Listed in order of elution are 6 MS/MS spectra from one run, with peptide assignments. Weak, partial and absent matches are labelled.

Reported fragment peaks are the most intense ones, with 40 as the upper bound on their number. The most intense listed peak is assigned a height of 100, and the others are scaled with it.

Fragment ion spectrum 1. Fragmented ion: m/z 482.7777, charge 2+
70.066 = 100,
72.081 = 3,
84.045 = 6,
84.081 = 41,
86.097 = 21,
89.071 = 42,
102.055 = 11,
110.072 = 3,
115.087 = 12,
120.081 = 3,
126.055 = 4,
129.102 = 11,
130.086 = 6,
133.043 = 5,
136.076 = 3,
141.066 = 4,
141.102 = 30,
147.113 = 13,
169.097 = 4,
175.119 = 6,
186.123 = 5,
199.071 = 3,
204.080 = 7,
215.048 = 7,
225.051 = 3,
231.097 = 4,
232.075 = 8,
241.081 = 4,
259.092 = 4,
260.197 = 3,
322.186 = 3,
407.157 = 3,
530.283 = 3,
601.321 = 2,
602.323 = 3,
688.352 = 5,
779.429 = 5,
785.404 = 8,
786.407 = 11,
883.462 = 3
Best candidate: (+57.02)-KYNELLK
Estimated probability: 0.30
Competing matches: K(+57.02)YNELLK (0.10)
Interpreted peaks (top candidate): Imm-E-H2O = 84.045 | Imm-K-NH3 = 84.081 | Imm-L/I = 86.097 | Imm-E = 102.055 | y1-H2O+ = 129.102 | y1-NH3+ = 130.086 | Imm-Y = 136.076 | y1+ = 147.113 | b1+ = 186.123 | y2+ = 260.197 | y6+ = 779.429

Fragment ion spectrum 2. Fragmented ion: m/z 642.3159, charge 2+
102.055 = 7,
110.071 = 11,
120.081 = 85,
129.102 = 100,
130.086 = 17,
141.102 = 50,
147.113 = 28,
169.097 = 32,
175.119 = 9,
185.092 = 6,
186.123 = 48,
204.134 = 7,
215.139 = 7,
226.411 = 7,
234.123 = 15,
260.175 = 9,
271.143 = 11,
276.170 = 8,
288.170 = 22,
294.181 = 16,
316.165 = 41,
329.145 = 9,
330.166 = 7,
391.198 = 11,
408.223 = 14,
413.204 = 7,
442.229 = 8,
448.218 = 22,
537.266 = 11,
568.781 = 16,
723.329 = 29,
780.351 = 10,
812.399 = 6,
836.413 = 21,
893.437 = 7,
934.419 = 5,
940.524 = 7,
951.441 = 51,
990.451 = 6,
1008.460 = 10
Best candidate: FK(+57.02)DLGEENFK
Estimated probability: 0.50
Competing matches: (+57.02)-FKDLGEENFK (0.25)
Interpreted peaks (top candidate): Imm-E = 102.055 | Imm-F = 120.081 | y1-H2O+ = 129.102 | y1-NH3+ = 130.086 | y1+ = 147.113 | y2-H2O+ = 276.170 | y2+ = 294.181 | b2-NH3+ = 316.165 | y3-NH3+ = 391.198 | y3+ = 408.223 | b3+ = 448.218 | y4+ = 537.266 | y9++ = 568.781 | y6+ = 723.329 | y7+ = 836.413 | y8-NH3+ = 934.419 | y8+ = 951.441 | b8+ = 990.451

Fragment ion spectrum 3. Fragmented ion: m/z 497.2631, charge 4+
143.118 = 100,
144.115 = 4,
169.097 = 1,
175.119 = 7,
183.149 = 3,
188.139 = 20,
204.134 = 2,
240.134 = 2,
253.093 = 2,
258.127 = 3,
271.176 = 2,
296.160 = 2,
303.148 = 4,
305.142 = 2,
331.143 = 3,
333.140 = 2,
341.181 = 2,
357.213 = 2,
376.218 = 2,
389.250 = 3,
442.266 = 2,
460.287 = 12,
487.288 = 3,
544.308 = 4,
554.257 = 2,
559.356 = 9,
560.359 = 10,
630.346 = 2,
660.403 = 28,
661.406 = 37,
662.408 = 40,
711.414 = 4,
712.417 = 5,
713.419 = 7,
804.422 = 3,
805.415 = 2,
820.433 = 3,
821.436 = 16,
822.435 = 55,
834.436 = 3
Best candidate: unknown

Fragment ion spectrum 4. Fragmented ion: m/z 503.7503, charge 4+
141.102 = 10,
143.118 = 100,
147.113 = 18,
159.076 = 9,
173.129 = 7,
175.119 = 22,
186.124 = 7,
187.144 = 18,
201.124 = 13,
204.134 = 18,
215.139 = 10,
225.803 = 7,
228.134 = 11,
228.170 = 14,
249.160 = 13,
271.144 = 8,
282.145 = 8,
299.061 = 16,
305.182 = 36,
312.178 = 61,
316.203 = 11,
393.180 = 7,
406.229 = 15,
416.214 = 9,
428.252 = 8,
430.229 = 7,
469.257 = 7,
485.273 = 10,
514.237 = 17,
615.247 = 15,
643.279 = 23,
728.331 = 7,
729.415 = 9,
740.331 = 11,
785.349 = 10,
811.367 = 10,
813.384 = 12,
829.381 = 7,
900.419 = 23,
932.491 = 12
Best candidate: (+57.02)-IGGDRNDITLSGLESDHR
Estimated probability: 0.35
Competing matches: none in contention
Interpreted peaks: a1+ = 143.118 | internal LS-CO = 173.129 | y1+ = 175.119 | internal IT-CO = 187.144 | internal LS = 201.124 | internal IT = 215.139 | b2+ = 228.134 | y2+ = 312.178 | b7++ = 393.180 | y4+ = 514.237 | y5+ = 643.279 | b7+ = 785.349 | y7+ = 813.384 | y8+ = 900.419

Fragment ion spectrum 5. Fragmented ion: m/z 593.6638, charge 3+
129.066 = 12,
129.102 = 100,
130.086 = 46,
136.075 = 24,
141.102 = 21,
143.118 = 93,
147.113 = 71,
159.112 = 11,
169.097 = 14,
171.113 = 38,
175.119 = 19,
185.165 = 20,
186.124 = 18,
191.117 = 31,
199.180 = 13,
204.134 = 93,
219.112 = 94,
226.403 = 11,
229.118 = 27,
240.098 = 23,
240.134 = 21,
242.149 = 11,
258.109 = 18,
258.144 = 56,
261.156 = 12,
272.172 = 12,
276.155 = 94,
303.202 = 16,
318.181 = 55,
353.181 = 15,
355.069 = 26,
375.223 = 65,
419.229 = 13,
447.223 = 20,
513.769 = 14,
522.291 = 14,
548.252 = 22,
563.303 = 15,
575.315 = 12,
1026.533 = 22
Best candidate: GLEQLLVGGSHLKE(+57.02)NK
Estimated probability: 0.35
Competing matches: none in contention
Interpreted peaks: y1-H2O+ = 129.102 | y1-NH3+ = 130.086 | a2+ = 143.118 | y1+ = 147.113 | b2+ = 171.113 | y2+ = 261.156 | y3+ = 447.223 | y9++ = 513.769 | y10++ = 563.303 | y4+ = 575.315 | y9+ = 1026.533

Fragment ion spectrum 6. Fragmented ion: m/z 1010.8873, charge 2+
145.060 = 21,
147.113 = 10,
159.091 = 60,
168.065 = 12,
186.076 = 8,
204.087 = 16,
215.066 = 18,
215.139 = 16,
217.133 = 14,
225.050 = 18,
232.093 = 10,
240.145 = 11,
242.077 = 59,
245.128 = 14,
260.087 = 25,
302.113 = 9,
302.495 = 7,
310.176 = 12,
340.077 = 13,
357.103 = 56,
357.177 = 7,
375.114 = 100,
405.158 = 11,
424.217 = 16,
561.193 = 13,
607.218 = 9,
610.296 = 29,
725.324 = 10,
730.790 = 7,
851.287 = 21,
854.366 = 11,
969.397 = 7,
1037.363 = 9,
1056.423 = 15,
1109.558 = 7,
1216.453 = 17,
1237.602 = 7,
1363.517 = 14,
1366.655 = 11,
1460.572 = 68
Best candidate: (+57.02)-DSDWPFC(+57.02)SDEDWNYK
Estimated probability: 0.70
Competing matches: none in contention
Interpreted peaks: a1+ = 145.060 | y1+ = 147.113 | Imm-W = 159.091 | internal PF-CO = 217.133 | a2+ = 232.093 | b2-H2O+ = 242.077 | internal PF = 245.128 | b2+ = 260.087 | internal DW = 302.113 | y2+ = 310.176 | b3-H2O+ = 357.103 | b3+ = 375.114 | internal PFC(+57.02) = 405.158 | y3+ = 424.217 | b4+ = 561.193 | internal PFC(+57.02)SD = 607.218 | y4+ = 610.296 | y5+ = 725.324 | y11++ = 730.790 | y6+ = 854.366 | y7+ = 969.397 | y8+ = 1056.423 | y9+ = 1216.453 | y10+ = 1363.517 | y11+ = 1460.572

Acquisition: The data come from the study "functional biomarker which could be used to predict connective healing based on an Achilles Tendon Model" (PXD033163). Organism of origin: Homo sapiens. Recorded for this sample: material: Achilles tendon biopsy; clinical group: acute Achilles tendon rupture; method: C18 nanoLC, Q Exactive HF, data-dependent HCD. Proteolytic enzyme: trypsin. Fragmentation method: HCD.